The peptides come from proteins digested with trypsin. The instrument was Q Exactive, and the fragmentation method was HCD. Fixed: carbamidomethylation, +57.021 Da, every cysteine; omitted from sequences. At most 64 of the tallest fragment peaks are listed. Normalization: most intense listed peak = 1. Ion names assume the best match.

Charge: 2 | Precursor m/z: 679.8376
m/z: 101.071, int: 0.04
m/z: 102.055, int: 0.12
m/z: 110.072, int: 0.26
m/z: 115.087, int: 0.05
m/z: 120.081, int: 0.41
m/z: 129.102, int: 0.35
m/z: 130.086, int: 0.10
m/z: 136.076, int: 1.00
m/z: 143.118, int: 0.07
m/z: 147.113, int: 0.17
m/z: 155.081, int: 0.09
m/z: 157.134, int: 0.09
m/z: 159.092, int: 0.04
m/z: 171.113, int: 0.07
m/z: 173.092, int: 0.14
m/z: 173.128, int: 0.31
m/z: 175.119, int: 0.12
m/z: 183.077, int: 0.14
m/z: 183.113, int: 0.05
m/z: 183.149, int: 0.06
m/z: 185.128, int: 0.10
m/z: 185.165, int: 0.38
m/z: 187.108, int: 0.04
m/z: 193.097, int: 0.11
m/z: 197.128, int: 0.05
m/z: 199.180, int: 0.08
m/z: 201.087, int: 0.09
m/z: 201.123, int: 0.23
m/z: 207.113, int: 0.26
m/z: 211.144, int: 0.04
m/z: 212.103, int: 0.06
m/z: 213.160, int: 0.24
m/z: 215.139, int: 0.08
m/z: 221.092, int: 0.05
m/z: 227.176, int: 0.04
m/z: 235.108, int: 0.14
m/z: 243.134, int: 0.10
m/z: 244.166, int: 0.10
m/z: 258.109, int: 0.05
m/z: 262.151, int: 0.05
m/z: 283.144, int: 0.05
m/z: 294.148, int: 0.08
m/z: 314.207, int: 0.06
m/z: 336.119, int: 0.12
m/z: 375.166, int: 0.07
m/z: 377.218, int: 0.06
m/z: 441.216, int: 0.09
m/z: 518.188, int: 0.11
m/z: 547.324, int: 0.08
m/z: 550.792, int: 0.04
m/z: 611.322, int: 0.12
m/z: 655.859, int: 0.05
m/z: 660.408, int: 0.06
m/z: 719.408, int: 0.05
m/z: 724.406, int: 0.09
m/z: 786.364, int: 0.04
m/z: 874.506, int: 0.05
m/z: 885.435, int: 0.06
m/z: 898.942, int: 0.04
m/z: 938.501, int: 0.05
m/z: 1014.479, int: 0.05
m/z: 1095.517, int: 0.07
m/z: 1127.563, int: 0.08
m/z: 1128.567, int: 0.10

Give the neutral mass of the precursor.
Multiplying (m/z − 1.00728) by 2 gives a neutral mass of 1357.661 Da.

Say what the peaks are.
147.113,y1 +K
294.148,y2 +M[Oxidation]
441.216,y3 +F
611.322,y5 +GL
724.406,y6 +I
938.501,y8 +DV
201.087,b2 +EA
258.109,b3 +G
129.102,y1-H2O
130.086,y1-NH3
377.218,y3-CH4SO
547.324,y5-CH4SO
660.408,y6-CH4SO
874.506,y8-CH4SO
183.077,b2-H2O
518.188,b5-H2O
102.055,a1
173.092,a2
336.119,internal GYD
120.081,imm(F)
136.076,imm(Y)

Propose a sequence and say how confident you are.
EAGYDVIGLFM[Oxidation]K - 99%

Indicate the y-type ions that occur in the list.
y1, y2, y3, y5, y6 and y8.

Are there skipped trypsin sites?
None present.